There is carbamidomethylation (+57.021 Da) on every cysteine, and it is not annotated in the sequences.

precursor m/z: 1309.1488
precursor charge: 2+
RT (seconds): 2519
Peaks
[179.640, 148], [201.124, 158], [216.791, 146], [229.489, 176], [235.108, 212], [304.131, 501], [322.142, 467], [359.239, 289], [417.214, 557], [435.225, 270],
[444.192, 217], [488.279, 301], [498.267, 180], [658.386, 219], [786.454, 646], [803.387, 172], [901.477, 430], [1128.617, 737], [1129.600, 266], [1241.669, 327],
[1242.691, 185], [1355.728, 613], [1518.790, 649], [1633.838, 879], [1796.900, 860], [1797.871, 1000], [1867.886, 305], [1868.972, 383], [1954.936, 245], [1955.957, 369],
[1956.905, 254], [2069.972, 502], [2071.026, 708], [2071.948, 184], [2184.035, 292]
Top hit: AYSILDSAYDYNLNLDQAVELAR (0.99)
PTMs: none; Error: +4.7 ppm; Explained intensity: 67%; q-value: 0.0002; Observed mass: 2616.283 Da; Termini: one end was not made by the enzyme; Residues whose order the peaks leave open: A1-Y2, N14-L15, A18-V19, L21-R23
Labelled peaks:
359.239	y3 +LAR
488.279	y4 +E
658.386	y6 +AV
786.454	y7 +Q
901.477	y8 +D
1128.617	y10 +NL
1241.669	y11 +L
1355.728	y12 +N
1518.790	y13 +Y
1633.838	y14 +D
1796.900	y15 +Y
1867.886	y16 +A
1954.936	y17 +S
2069.972	y18 +D
235.108	b2 +AY
322.142	b3 +S
435.225	b4 +I
304.131	b3-18
417.214	b4-18
803.387	b8-18
201.124	int SI

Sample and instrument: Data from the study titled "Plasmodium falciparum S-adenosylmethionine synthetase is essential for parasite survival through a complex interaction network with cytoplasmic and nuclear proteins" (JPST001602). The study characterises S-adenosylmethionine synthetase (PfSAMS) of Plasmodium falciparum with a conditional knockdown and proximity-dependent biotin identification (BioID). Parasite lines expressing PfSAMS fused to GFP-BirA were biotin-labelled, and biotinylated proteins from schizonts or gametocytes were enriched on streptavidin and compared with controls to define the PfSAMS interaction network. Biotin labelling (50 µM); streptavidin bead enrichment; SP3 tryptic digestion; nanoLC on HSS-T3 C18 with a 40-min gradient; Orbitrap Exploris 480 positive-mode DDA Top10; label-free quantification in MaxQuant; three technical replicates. Sample conditions: organism: Plasmodium falciparum; strain: NF54; extract: streptavidin pull-down of biotinylated proteins; method: nanoLC-MS/MS Orbitrap Exploris 480 DDA positive mode. Proteolysis: trypsin. The method of fragmentation was HCD.